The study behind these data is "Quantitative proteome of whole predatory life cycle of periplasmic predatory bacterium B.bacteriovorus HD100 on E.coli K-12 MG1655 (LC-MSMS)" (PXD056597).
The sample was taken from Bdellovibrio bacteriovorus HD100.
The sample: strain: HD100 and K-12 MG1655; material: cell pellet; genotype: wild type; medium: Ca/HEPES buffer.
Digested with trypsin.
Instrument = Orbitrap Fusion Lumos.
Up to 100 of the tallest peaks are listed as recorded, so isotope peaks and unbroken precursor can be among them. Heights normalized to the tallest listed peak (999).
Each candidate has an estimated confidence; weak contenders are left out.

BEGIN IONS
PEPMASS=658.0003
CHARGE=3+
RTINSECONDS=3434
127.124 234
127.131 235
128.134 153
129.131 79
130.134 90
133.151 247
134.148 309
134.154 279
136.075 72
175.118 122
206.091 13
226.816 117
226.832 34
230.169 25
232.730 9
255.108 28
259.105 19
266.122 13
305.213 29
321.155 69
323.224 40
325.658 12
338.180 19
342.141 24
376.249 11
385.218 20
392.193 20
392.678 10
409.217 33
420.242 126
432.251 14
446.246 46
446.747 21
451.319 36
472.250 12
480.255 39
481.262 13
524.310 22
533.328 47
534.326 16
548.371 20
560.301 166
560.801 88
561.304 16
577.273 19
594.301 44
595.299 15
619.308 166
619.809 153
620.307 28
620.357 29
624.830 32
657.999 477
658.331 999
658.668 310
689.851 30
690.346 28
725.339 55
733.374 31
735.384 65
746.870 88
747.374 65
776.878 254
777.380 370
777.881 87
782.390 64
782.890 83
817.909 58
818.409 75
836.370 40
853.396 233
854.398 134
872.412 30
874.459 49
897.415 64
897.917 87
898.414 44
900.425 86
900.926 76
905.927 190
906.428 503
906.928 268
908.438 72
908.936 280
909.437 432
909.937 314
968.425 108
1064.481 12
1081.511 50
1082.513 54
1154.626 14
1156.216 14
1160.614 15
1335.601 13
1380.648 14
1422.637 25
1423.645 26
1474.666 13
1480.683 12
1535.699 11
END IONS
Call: [TMTpro]-DISDRIDQMNAAYR, 99%
Molecular formula: C76[13C]7H135N23[15N]2O28S
Calculated monoisotopic mass: 1970.9805 Da
Precursor mass error: -0.7 ppm
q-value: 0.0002
Precursor neutral mass: 1970.979 Da
Residues whose order the peaks leave open: none
Peak identities: 127.124 = reporter ion | 127.131 = reporter ion | 128.134 = reporter ion | 129.131 = reporter ion | 130.134 = reporter ion | 133.151 = reporter ion | 134.148 = reporter ion | 134.154 = reporter ion | 136.075 = imm(Y) | 175.118 = y1 | 305.213 = cleaved tag | 321.155 = y2-NH3 | 338.180 = y2 | 385.218 = int DRI | 392.193 = y3-NH3 | 409.217 = y3 | 420.242 = b1 | 446.246 = b5++ | 446.747 = b5++ isotope | 472.250 = int ISDR | 480.255 = y4 | 481.262 = y4 isotope | 533.328 = b2 | 560.301 = b7++ | 560.801 = b7++ isotope | 561.304 = b7++ 2nd isotope | 577.273 = y5-NH3 | 594.301 = y5 | 595.299 = y5 isotope | 619.308 = y10++ | 619.809 = y10++ isotope | 620.307 = y10++ 2nd isotope | 620.357 = b3 | 657.999 = parent+++ | 658.331 = parent+++ isotope | 658.668 = parent+++ 2nd isotope | 689.851 = b9++ | 725.339 = y6 | 735.384 = b4 | 746.870 = b10++ | 747.374 = b10++ isotope | 776.878 = y13++ | 777.380 = y13++ isotope | 777.881 = y13++ 2nd isotope | 782.390 = b11++ | 782.890 = b11++ isotope | 817.909 = b12++ | 818.409 = b12++ isotope | 836.370 = y7-NH3 | 853.396 = y7 | 854.398 = y7 isotope | 874.459 = b5-NH3 | 968.425 = y8 | 1064.481 = y9-NH3 | 1081.511 = y9 | 1082.513 = y9 isotope | 1335.601 = y11-NH3 | 1422.637 = y12-NH3 | 1423.645 = y12-NH3 isotope